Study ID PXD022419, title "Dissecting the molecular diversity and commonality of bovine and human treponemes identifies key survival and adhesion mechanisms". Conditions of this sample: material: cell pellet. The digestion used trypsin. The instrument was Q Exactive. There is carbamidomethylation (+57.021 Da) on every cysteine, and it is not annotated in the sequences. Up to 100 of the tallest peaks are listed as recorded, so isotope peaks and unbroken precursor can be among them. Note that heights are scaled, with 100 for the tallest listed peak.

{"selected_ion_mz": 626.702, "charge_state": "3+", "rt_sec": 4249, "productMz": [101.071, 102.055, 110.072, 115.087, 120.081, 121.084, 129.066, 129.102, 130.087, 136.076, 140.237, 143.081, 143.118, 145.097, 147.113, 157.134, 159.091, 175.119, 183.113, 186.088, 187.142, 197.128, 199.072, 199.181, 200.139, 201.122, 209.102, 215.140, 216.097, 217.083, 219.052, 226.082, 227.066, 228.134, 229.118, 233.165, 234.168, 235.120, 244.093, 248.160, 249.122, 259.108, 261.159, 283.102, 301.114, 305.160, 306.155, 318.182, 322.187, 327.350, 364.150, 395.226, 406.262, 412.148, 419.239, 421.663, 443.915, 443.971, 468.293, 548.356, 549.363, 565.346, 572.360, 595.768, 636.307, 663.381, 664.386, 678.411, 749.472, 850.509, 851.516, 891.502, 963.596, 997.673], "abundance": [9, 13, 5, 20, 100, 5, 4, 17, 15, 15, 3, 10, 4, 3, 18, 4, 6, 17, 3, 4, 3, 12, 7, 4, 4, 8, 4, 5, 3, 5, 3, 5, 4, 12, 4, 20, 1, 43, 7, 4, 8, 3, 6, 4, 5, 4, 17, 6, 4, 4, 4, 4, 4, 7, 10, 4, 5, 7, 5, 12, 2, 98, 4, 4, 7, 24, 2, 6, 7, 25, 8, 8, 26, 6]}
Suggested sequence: AAVENLGFIITAIPHALK
Chance of being right: 90%
Elemental formula: C88H144N22O23
Cleavages seen: 7 of 17
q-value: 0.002
Source protein: Molybdopterin adenylyltransferase (mog, A0A0B7GRT1)
Location: 134-151
Fragment assignments:
E immonium: 102.055
H immonium: 110.072
a2: 115.087
F immonium: 120.081
F immonium+i: 121.084
y1-H2O: 129.102
y1-NH3: 130.087
b2: 143.081
y1: 147.113
internal IT-CO: 187.142
internal IT-H2O: 197.128
internal NL-CO: 200.139
internal VE-CO: 201.122
internal HA: 209.102
internal IT: 215.140
internal EN-CO: 216.097
internal EN-H2O: 226.082
internal NL: 228.134
internal VE: 229.118
internal FI-CO: 233.165
internal FI-CO+i: 234.168
internal PH: 235.120
internal EN: 244.093
internal FI: 261.159
internal PHA: 306.155
internal LGF: 318.182
internal HAL: 322.187
internal AIPH: 419.239
y4: 468.293
y5: 565.346
y7: 749.472
y8: 850.509
y8+i: 851.516
y9: 963.596